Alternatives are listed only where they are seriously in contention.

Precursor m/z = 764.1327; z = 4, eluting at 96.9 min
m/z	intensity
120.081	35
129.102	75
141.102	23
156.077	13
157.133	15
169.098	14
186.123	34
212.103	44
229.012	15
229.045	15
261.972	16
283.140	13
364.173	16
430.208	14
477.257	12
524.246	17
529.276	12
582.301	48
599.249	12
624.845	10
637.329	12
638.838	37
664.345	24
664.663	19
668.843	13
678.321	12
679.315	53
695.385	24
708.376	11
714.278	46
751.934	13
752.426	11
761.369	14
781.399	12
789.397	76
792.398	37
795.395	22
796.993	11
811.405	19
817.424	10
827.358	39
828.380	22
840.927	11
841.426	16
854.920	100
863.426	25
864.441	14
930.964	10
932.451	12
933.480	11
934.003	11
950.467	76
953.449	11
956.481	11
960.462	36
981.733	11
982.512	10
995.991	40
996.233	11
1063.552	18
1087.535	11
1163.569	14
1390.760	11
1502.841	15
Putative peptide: [Carbamidomethyl]-KVADALTNAVAHVDDMPNALSALSDLHAH
Confidence: long shot, 10%
Other contenders: KVADALTNAVAH[Carbamidomethyl]VDDMPNALSALSDLHAH, long shot, 10%; K[Carbamidomethyl]VADALTNAVAHVDDMPNALSALSDLHAH, long shot, 5%
The site of the modification is ambiguous.
Measured neutral mass: 3052.502 Da
Marked peaks (first sequence):
- 156.077: y1
- 364.173: y3
- 477.257: y4
- 679.315: y6
- 792.398: y7
- 863.426: y8
- 950.467: y9
- 1063.552: y10
- 186.123: b1
- 789.397: b15++
- 854.920: b16++
- 960.462: b18++
- 995.991: b19++
- 932.451: y9-H2O
- 664.345: y13-H2O++
- 1087.535: b21-NH3++
- 212.103: internal-PN
- 283.140: internal-PNA

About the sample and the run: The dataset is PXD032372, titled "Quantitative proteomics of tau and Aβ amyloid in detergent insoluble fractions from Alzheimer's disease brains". The sample comes from Homo sapiens. Recorded for this sample: material: frontal cortex; clinical group: Alzheimer's disease. Proteolysis was carried out with Lys-N. MS/MS on Orbitrap Eclipse, fragmentation by HCD.